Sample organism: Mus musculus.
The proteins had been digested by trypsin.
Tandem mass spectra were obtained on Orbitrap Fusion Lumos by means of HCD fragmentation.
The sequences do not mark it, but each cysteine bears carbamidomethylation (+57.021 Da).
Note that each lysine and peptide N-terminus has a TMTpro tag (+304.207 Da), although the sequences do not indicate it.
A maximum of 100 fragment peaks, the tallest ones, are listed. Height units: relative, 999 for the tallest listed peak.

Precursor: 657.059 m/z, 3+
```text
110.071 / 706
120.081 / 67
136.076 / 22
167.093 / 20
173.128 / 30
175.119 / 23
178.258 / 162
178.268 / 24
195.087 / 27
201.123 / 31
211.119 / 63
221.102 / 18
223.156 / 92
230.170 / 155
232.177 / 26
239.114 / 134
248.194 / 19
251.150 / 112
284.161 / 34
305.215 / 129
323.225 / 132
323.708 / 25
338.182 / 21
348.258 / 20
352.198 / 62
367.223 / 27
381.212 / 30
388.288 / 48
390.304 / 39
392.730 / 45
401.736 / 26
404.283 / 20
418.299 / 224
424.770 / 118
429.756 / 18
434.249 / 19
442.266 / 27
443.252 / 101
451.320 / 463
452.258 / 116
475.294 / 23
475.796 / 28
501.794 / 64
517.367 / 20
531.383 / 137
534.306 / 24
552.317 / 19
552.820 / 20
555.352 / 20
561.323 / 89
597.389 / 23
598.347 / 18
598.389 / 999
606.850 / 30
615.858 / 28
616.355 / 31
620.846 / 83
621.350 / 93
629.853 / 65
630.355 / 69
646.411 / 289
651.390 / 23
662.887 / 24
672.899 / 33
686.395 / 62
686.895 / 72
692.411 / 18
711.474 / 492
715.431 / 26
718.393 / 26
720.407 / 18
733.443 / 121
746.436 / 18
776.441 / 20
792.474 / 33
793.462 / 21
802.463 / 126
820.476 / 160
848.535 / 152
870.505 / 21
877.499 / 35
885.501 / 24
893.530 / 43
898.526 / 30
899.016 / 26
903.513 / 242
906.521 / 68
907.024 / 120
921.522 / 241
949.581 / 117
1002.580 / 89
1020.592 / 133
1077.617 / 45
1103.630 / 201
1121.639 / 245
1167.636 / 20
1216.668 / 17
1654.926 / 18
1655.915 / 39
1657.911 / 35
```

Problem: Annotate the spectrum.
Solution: 598.389 y2, 110.071 imm(H), 711.474 y3, 451.320 y1, 646.411 b3, 1121.639 b8, 903.513 b6-H2O, 921.522 b6, 418.299 b1, 1103.630 b8-H2O, 820.476 b5, 848.535 y4, 531.383 b2, 239.114 int. TH, 1020.592 b7, 305.215 tag ion, 802.463 b5-H2O, 733.443 b4, 424.770 y4(2+), 949.581 y5, 251.150 int. HL, 621.350 b9-H2O(2+)+i, 223.156 int. HL-CO, 1002.580 b7-H2O, 620.846 b9-H2O(2+), 686.895 b10(2+)+i, 630.355 b9(2+)+i, 120.081 imm(F), 629.853 b9(2+), 211.119 int. TH-CO, 686.395 b10(2+), 352.198 int. THL, 893.530 a6, 390.304 a1, 201.123 int. TV, 173.128 int. TV-CO, 475.796 y5(2+)+i, 715.431 b4-H2O, 651.390 parent-NH3(3+), 475.294 y5(2+), 338.182 int. VTH, 776.441 y11(2+), 221.102 int. TH-H2O

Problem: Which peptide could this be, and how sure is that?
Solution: LLDSSTVTHLFK 0.99